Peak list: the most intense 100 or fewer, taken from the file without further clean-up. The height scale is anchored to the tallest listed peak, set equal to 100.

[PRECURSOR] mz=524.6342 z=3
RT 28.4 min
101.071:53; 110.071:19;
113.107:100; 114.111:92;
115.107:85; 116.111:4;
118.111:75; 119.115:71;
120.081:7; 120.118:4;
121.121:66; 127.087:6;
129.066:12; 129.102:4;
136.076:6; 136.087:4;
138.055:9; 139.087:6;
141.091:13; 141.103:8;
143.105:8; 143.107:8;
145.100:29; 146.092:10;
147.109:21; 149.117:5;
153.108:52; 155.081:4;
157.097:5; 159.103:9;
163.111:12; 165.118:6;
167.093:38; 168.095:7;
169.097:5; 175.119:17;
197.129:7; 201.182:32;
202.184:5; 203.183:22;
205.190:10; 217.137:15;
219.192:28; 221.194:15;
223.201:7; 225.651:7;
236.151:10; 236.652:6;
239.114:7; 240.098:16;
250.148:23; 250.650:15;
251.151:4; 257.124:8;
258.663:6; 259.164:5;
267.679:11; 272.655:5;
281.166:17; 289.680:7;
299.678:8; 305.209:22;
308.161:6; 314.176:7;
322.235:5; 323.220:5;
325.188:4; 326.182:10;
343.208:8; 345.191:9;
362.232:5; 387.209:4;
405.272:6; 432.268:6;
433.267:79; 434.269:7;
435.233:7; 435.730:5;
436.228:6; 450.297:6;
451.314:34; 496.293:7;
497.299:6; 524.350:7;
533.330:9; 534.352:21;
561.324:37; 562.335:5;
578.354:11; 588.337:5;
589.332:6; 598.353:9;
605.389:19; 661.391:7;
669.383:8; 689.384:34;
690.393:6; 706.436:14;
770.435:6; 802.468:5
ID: [+304.2054]-QQQLTAM[+15.9949]K[+304.2054]
ID confidence: 99%
Mods: an iTRAQ 8-plex tag on the N-terminus, oxidation on M7 and an iTRAQ 8-plex tag on K8
Molecular formula: C53[13C]14H118N18[15N]2O20S
Bond coverage: 7 of 7
Observed mass: 1570.881 Da
Stretches of unproven order: none
Fragment ions:
y1 451.314
y2 598.353
y2^2 299.678
y3 669.383
y4 770.435
b1 433.267
b2 561.324
b3 689.384
b4 802.468
y2-CH4SO 534.352
y2-CH4SO^2 267.679
y3-CH4SO 605.389
y4-CH4SO 706.436
a1 405.272
a2 533.330
a3 661.391
imm(Q) 101.071
tag ion 305.209
reporter 113.107
reporter 114.111
reporter 115.107
reporter 116.111
reporter 118.111
reporter 119.115
reporter 120.118
reporter 121.121
b1+i 434.269
b3+i 690.393

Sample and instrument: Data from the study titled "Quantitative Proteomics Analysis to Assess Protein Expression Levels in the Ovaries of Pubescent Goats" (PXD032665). The sample was obtained from Capra hircus. The sample: strain: Anhui white goat; material: ovary; itraq mix: prepubertal and pubertal ovaries. Cleaved with trypsin. Instrument used: Q Exactive HF.